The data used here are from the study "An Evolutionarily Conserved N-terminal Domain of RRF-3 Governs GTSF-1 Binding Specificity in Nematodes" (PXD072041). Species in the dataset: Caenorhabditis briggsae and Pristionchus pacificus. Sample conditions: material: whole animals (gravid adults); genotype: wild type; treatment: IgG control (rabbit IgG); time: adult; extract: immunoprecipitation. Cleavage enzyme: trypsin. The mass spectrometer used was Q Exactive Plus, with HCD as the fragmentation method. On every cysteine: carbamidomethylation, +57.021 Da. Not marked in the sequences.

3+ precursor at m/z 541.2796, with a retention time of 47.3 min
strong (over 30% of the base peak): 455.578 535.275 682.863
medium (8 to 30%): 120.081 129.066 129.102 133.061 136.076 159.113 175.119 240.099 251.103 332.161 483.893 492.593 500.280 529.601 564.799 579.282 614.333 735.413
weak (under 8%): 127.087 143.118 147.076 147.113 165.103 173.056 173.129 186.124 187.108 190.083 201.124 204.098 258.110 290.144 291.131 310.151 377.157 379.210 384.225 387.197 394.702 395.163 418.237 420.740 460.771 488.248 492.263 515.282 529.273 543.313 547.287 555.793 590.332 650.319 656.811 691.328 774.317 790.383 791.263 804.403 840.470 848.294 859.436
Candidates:
#1 EQHVEHAIEAFRR: 90%
Modifications: none; Precursor error: +3.0 ppm; Explained intensity: 46%; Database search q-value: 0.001; Precursor neutral mass: 1620.817 Da; Order not shown by the fragments: E1-Q2, H6-R12
Peak assignments:
535.28: parent-H2O^3+
455.58: y11^3+
682.86: y11^2+
614.33: y10^2+
564.80: y9^2+
175.12: y1
500.28: y8^2+
120.08: immonium F
240.10: b2-H2O
377.16: b3-H2O
395.16: b3
555.79: y9-H2O^2+
258.11: b2